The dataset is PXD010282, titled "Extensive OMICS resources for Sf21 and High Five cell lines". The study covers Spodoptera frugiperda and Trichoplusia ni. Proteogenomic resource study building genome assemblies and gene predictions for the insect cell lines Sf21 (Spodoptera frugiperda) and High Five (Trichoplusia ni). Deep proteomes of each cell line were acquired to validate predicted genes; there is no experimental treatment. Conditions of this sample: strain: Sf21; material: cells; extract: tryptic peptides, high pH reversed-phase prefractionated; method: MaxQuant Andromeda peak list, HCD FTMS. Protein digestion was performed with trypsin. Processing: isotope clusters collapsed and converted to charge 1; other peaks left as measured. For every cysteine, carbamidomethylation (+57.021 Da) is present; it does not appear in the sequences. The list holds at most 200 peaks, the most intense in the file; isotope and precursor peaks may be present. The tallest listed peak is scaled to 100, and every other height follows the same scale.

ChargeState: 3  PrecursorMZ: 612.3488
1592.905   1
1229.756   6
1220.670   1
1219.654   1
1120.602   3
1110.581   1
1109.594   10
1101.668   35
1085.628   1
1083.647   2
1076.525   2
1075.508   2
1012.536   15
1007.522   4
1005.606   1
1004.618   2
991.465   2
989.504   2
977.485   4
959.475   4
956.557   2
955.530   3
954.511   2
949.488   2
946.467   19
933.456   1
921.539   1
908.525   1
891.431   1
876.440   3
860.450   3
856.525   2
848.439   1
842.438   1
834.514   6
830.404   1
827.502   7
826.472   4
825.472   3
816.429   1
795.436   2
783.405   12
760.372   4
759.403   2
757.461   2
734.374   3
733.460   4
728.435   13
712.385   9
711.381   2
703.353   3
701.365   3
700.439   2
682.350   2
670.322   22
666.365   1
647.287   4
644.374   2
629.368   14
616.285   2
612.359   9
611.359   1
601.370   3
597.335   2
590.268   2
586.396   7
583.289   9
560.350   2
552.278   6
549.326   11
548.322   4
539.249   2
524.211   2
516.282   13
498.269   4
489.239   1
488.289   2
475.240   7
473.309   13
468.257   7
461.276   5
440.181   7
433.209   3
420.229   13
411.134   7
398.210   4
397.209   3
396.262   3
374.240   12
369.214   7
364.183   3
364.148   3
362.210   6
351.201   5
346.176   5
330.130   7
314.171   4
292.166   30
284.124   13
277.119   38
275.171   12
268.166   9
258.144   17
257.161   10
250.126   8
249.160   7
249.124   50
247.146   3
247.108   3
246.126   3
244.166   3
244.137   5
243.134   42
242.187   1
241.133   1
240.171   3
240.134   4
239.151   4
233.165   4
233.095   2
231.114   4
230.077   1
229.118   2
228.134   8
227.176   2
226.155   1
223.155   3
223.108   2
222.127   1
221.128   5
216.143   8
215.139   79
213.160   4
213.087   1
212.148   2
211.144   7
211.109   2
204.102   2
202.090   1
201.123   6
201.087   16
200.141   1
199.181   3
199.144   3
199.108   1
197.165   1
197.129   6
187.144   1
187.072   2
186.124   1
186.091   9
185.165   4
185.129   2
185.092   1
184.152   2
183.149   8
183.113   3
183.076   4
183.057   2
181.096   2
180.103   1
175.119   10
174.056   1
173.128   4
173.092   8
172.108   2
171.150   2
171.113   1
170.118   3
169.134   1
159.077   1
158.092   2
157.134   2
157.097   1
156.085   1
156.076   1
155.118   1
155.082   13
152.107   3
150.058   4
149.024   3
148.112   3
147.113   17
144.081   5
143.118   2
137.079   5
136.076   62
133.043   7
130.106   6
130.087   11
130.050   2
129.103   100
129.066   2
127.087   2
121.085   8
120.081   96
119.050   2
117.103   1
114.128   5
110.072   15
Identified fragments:
- y(1)-18, 129.10
- imm(F), 120.08
- a(2), 215.14
- imm(Y), 136.08
- b(2), 243.13
- y(10), 1101.67
- y(2)-17, 258.14
- y(1), 147.11
- internal-PGITFI, 629.37
- y(4), 473.31
- internal-PGITF, 516.28
- y(3), 374.24
- y(2), 275.17
- y(1)-17, 130.09
- y(2)-18, 257.16
- internal-PGI, 268.17
- imm(F) 13C, 121.09
- a(2) 13C, 216.14
- internal-EAE, 330.13
- y(5), 586.40
- internal-PGIT, 369.21
- y(11), 1229.76
- y(1)-18 13C, 130.11
- y(7), 834.51
- internal-ITF, 362.21
- internal-TFIV, 461.28
- imm(Y) 13C, 137.08
- b(2) 13C, 244.14
- b(3), 314.17
- y(6), 733.46
- internal-AEY, 364.15
- internal-KPGI, 396.26
- b(6), 734.37
- y(10)-18, 1083.65
- y(9), 1004.62
- y(14), 1592.91
Top candidate: LEAEYKPGITFIVVQK 0.99
Calculated mass: 1834.0240 Da; Bonds covered: 12 of 15; Precursor neutral mass: 1834.025 Da